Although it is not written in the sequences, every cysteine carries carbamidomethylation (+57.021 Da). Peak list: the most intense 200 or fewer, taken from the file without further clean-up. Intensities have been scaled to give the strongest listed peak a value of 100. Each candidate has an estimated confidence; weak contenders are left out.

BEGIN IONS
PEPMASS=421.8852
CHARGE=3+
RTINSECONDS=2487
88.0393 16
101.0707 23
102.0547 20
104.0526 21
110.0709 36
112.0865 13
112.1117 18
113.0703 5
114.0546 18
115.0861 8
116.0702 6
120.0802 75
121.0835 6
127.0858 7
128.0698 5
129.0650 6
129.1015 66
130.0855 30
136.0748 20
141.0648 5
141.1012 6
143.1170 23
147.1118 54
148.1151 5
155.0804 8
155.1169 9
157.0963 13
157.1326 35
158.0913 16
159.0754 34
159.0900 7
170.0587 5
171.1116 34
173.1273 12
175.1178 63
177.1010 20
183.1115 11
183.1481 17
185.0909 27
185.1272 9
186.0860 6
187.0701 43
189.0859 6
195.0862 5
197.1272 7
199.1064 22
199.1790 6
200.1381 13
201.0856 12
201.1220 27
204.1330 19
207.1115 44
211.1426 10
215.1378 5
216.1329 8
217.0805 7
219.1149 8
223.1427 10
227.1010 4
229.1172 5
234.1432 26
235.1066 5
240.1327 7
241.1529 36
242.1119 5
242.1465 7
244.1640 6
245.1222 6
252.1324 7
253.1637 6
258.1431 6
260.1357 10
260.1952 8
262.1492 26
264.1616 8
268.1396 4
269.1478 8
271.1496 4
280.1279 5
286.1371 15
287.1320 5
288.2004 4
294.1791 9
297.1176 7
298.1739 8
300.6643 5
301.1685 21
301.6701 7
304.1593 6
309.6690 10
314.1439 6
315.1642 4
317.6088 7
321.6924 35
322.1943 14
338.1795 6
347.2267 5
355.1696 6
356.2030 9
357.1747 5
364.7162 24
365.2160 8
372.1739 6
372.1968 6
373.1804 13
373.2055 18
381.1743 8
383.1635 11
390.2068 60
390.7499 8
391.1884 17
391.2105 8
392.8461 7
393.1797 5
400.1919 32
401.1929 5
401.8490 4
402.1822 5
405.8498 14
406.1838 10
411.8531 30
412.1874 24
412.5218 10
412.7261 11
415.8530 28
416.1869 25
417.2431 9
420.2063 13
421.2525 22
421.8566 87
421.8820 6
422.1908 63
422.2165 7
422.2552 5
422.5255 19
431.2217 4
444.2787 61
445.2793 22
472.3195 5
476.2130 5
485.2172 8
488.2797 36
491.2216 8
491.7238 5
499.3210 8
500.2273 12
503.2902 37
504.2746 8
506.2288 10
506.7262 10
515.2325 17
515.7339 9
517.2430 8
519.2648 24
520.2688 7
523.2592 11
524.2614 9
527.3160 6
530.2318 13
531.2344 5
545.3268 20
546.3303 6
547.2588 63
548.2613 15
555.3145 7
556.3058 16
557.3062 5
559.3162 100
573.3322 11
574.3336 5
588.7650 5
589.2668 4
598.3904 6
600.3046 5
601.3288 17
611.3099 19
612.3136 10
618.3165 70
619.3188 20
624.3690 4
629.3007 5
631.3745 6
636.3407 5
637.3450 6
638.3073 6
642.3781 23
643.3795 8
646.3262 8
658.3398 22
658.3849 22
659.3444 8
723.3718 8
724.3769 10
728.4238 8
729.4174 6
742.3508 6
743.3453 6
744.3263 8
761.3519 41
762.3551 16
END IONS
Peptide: QRDFVDIQSR
Match confidence: confident
Modified residues: none | Precursor mass error: -2.4 ppm | Bond coverage: 7 of 9 | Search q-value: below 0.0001 | Protein's organism: Sparus aurata | Measured neutral mass: 1262.634 Da
Fragment ions:
  88.0393 imm D
  101.0707 a1
  112.0865 imm R-NH3
  120.0802 imm F
  121.0835 imm F iso1
  158.0913 y1-NH3
  175.1178 y1
  245.1222 y2-NH3
  262.1492 y2
  268.1396 b2-NH3
  357.1747 int. DIQ
  372.1739 b6-H2O²⁺
  372.1968 a3
  373.1804 y3-NH3
  383.1635 b3-NH3
  390.2068 y3
  391.2105 y3 iso1
  400.1919 b3
  401.1929 b3 iso1
  421.8820 p³⁺
  422.2165 p³⁺ iso1
  503.2902 y4
  519.2648 a4
  520.2688 a4 iso1
  530.2318 b4-NH3
  531.2344 b4-NH3 iso1
  547.2588 b4
  548.2613 b4 iso1
  600.3046 y5-H2O
  618.3165 y5
  619.3188 y5 iso1
  629.3007 b5-NH3
  646.3262 b5
  744.3263 b6-NH3
  761.3519 b6
  762.3551 b6 iso1

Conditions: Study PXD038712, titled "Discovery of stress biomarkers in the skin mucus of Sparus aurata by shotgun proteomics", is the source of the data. The sample was sourced from Sparus aurata. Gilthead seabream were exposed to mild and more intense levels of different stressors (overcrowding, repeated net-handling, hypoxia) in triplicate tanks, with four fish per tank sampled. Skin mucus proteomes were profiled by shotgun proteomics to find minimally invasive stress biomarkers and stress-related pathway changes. The protein sample was treated with trypsin for digestion. Data acquired on Q Exactive.